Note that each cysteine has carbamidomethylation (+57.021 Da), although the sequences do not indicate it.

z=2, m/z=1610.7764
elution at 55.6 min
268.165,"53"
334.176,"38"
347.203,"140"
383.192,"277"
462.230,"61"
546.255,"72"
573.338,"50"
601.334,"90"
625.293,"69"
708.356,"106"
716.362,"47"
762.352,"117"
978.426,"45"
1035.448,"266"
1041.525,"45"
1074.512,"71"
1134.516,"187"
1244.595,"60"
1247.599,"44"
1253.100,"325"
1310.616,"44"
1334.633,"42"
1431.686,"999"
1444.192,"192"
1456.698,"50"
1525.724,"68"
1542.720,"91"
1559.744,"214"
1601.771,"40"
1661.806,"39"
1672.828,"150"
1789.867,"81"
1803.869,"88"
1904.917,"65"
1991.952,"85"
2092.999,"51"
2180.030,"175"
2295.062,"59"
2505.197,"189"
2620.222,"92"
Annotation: {"347.20": "y3 +TAR", "462.23": "y4 +D", "625.29": "y5 +Y", "762.35": "y6 +H", "978.43": "y8 +SE", "1035.45": "y9 +G", "1134.52": "y10 +V", "1247.60": "y11 +I", "1334.63": "y12 +S", "1431.69": "y13 +P", "1559.74": "y14 +Q", "1672.83": "y15 +L", "1803.87": "y16 +M", "1904.92": "y17 +T", "1991.95": "y18 +S", "2093.00": "y19 +T", "2180.03": "y20 +S", "2295.06": "y21 +D", "2505.20": "y23 +PL", "1253.10": "y23^2", "2620.22": "y24 +D", "1310.62": "y24^2", "1444.19": "y27^2 +PAV", "1525.72": "y28^2 +Y", "334.18": "b3 +GIY", "601.33": "b6 +PAV", "716.36": "b7 +D", "1041.53": "b10 +PLD", "1661.81": "b16", "1789.87": "b17 +Q", "1542.72": "y14-NH3", "1244.60": "y23-NH3^2", "573.34": "a6", "1601.77": "prec-H2O^2", "268.17": "PAV internal", "383.19": "PAVD internal"}
First choice: GIYPAVDPLDSTSTMLQPSIVGSEHYDTAR
Match probability: 99%
Calculated monoisotopic mass: 3219.5394 Da | Precursor error: -0.4 ppm | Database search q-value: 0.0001 | Taxon: Synechocystis sp. | Order not fixed by the main ion series: G1-I2, P4-V6, P8-L9, S23-E24, T28-R30

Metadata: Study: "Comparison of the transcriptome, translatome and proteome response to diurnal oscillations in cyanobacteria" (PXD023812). The biological material was derived from Synechocystis sp. PCC 6803 substr. GT-I. The sample: strain: PCC 6803 substrain GT-I; material: cells; medium: BG-11; setting: turbidostat photobioreactor, artificial day-night light regime, 7% CO2. Enzyme: trypsin. Measured on Q Exactive HF (HCD).